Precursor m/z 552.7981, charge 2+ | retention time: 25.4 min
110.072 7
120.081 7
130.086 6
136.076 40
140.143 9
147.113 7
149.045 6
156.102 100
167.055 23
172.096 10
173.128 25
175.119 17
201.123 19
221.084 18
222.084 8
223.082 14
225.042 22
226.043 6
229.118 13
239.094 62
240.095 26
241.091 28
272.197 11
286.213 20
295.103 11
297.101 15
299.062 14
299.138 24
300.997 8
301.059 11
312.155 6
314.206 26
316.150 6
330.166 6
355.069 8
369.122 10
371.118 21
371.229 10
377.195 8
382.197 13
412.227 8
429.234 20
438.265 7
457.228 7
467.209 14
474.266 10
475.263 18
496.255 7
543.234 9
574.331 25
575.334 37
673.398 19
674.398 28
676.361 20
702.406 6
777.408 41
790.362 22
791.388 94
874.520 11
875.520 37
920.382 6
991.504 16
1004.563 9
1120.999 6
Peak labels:
mz,ion
175.119,y1 +R
474.266,y4 +GIE
676.361,y6 +TT
791.388,y7 +D
991.504,y8 +K[Lactyl]
496.255,y8^2
314.206,b2 +LK[Lactyl]
429.234,b3 +D
457.228,b8-17^2
286.213,a2
Candidate sequences:
* LK[Lactyl]DTTGIER (more likely than not, 75%)
Observed mass: 1103.582 Da

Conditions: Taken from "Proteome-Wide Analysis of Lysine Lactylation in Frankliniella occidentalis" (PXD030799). The sample under study is from Frankliniella sp. BIOUG14947-G11. Conditions of this sample: material: whole insect; extract: anti-lactyllysine immunoaffinity enrichment. Cleaved with trypsin. Instrument: Q Exactive HF, HCD.